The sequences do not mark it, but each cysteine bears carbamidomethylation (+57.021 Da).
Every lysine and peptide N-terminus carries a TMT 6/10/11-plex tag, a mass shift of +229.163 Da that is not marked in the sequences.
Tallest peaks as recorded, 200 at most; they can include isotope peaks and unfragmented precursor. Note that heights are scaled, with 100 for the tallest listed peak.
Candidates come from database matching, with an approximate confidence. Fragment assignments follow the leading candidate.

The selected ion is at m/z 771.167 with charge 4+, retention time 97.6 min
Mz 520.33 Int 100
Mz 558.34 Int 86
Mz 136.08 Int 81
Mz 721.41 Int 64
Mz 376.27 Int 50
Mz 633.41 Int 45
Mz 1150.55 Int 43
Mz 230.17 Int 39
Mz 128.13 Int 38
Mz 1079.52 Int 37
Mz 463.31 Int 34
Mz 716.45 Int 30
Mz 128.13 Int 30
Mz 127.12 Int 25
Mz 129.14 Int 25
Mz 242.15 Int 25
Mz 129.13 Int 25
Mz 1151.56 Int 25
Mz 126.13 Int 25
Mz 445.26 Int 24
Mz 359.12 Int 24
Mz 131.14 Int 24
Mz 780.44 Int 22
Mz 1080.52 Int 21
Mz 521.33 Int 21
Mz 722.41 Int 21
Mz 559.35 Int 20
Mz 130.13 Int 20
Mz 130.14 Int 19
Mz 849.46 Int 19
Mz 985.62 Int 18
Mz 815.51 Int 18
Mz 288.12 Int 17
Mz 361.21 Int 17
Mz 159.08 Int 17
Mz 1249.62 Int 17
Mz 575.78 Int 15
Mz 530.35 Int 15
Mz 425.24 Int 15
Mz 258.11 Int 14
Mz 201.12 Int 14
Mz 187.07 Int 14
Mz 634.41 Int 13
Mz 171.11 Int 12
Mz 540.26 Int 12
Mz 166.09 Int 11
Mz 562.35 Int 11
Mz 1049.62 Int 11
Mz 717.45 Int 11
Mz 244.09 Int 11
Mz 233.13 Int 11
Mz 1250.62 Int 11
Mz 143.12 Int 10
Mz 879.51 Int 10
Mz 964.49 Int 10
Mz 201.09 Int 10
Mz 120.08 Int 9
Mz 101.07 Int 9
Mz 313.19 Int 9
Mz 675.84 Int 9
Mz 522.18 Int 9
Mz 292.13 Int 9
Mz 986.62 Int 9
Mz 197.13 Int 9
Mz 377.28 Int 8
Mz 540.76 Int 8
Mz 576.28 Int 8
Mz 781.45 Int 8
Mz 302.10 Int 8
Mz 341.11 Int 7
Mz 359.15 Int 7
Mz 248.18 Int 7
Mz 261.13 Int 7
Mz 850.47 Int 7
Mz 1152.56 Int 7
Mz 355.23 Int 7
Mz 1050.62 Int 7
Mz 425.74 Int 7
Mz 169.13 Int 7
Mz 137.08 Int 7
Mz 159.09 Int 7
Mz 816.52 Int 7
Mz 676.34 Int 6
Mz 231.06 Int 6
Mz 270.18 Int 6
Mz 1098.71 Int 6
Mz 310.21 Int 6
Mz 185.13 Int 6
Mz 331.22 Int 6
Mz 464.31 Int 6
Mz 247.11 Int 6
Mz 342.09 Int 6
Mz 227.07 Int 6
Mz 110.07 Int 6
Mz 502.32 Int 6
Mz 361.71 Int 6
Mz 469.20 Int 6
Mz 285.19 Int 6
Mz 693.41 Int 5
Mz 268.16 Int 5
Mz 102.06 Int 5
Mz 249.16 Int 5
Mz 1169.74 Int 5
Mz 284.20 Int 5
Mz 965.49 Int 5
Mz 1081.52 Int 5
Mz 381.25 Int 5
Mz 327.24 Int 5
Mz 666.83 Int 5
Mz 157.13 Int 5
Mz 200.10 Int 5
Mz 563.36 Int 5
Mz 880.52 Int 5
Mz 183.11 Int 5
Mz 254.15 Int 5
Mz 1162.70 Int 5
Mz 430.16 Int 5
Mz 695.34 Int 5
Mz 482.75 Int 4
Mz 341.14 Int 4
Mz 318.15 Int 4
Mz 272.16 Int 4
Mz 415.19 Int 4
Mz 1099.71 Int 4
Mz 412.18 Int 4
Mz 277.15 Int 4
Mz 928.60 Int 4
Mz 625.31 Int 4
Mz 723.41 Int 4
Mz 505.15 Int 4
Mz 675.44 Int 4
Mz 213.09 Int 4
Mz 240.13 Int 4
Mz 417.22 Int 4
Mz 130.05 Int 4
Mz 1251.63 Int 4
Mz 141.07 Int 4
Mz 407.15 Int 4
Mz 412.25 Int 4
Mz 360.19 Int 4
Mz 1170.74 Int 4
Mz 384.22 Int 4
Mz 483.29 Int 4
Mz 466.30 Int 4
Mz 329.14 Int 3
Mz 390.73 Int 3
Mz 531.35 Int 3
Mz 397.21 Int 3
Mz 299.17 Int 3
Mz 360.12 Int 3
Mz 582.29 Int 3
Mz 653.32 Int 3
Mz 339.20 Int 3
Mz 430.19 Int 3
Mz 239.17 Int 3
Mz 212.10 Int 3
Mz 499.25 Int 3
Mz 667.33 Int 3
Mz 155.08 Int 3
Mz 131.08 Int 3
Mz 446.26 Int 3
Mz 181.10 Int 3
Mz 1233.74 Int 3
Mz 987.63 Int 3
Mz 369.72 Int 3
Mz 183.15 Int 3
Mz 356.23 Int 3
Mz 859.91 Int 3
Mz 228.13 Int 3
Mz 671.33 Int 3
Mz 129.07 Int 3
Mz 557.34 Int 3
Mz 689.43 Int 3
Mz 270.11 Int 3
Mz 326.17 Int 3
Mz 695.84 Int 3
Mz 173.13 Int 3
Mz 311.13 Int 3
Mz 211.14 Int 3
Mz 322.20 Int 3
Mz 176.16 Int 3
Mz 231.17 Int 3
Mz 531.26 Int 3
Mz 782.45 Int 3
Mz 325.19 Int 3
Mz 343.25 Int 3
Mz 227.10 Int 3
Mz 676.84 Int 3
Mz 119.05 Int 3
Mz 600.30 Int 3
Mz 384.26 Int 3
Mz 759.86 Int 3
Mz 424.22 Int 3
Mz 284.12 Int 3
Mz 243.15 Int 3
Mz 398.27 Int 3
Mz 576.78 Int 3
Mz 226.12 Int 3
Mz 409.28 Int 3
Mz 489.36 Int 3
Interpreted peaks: 101.07: Imm-Q; 102.06: Imm-E; 126.13: reporter; 127.12: reporter; 128.13: reporter; 128.13: reporter; 129.07: internal-AG; 129.13: reporter; 129.14: reporter; 130.13: reporter; 130.14: reporter; 131.08: internal-TG-CO; 131.14: reporter; 136.08: Imm-Y; 137.08: Imm-Y isotope; 141.07: internal-TG-H2O; 143.12: internal-AV-CO; 157.13: internal-LA-CO; 159.08: internal-TG; 171.11: internal-AV; 173.13: internal-VT-CO; 183.11: internal-VT-H2O; 185.13: internal-LA; 187.07: internal-DA; 200.10: internal-AAG; 201.09: internal-EA; 201.12: internal-VT; 228.13: internal-NL; 230.17: cleaved tag; 231.06: internal-DD; 231.17: cleaved tag isotope; 233.13: internal-M(ox)L-CO; 242.15: internal-AGL; 243.15: internal-AGL isotope; 244.09: internal-QD; 247.11: internal-VM(ox); 249.16: internal-LY-CO; 254.15: internal-AVT-H2O; 258.11: internal-GEA; 261.13: internal-M(ox)L; 270.11: internal-TGE-H2O; 270.18: internal-GLV; 272.16: internal-AVT; 277.15: internal-LY; 284.20: internal-LGL; 288.12: internal-TGE; 292.13: internal-YQ; 302.10: internal-DDA; 313.19: internal-AAGL; 318.15: internal-M(ox)LG; 329.14: internal-GEAA; 331.22: b_1; 355.23: internal-GLAL; 359.12: internal-QDD; 359.15: internal-TGEA; 360.12: internal-QDD isotope; 360.19: internal-LVM(ox); 376.27: y_1; 377.28: y_1 isotope; 390.73: y_5++; 407.15: internal-YQD; 417.22: internal-GLVM(ox); 430.16: internal-QDDA; 445.26: b_2; 446.26: b_2 isotope; 463.31: y_2; 464.31: y_2 isotope; 502.32: y_3-H2O; 520.33: y_3; 521.33: y_3 isotope; 522.18: internal-YQDD; 530.35: a_3; 531.35: a_3 isotope; 558.34: b_3; 559.35: b_3 isotope; 633.41: y_4; 634.41: y_4 isotope; 693.41: a_4; 716.45: y_5-CH4SO; 717.45: y_5-CH4SO isotope; 721.41: b_4; 722.41: b_4 isotope; 723.41: b_4 2nd isotope; 780.44: y_5; 781.45: y_5 isotope; 782.45: y_5 2nd isotope; 815.51: y_6-CH4SO; 816.52: y_6-CH4SO isotope; 849.46: b_5; 850.47: b_5 isotope; 879.51: y_6; 880.52: y_6 isotope; 928.60: y_7-CH4SO; 964.49: b_6; 965.49: b_6 isotope; 985.62: y_8-CH4SO; 986.62: y_8-CH4SO isotope; 987.63: y_8-CH4SO 2nd isotope; 1049.62: y_8; 1050.62: y_8 isotope; 1079.52: b_7; 1080.52: b_7 isotope; 1081.52: b_7 2nd isotope; 1098.71: y_9-CH4SO; 1099.71: y_9-CH4SO isotope; 1150.55: b_8; 1151.56: b_8 isotope; 1152.56: b_8 2nd isotope; 1162.70: y_9; 1169.74: y_10-CH4SO; 1170.74: y_10-CH4SO isotope; 1233.74: y_10; 1249.62: b_9; 1250.62: b_9 isotope; 1251.63: b_9 2nd isotope
Candidates:
1. TNLYQDDAVTGEAAGLALGLVM(ox)LGSK | 99%
PTMs: oxidation on M22
Monoisotopic mass: 3080.6469 Da
Backbone bonds with an ion: 18 of 25
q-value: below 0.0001
Species: Mus musculus
Order not shown by the fragments: T10-L16, G19-L20

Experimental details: Derived from Mus musculus. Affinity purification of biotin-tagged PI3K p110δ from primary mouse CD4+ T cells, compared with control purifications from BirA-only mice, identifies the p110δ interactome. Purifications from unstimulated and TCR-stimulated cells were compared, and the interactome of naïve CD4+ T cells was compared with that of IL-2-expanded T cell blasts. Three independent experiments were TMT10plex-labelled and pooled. For digestion, trypsin was used. The instrument in this experiment was Q Exactive Plus; ions were fragmented by HCD.